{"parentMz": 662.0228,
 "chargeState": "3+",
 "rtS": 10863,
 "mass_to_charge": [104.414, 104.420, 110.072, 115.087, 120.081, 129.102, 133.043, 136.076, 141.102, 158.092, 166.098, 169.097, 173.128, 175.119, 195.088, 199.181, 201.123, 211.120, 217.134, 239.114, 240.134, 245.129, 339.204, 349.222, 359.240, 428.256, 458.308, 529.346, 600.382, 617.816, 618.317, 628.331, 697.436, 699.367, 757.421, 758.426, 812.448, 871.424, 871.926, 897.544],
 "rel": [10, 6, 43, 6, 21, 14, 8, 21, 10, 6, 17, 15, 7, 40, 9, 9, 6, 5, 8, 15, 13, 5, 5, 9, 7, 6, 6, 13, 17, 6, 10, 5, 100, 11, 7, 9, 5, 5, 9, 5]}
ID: LDKAEAALDC[+57.0215]SLPAAVLAR (confidence 0.99)
Modifications: carbamidomethylation on C10
Intensity explained: 54%
Bond coverage: 10 of 18
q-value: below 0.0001
Organism: Bordetella bronchiseptica
Observed mass: 1983.047 Da
Explained peaks:
175.119: y1
359.240: y3
458.308: y4
529.346: y5
600.382: y6
697.436: y7
349.222: y7++
897.544: y9
628.331: b6
699.367: b7
812.448: b8
158.092: y1-NH3
339.204: b3-H2O
201.123: a2
141.102: int PA-CO
169.097: int PA
240.134: int PAA
133.043: immonium C(cam)

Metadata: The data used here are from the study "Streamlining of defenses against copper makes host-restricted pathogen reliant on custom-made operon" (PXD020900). Sample species: Bordetella bronchiseptica. Recorded for this sample: material: cells; medium: Stainer-Scholte medium. Cleaved with trypsin. Source instrument: Q Exactive.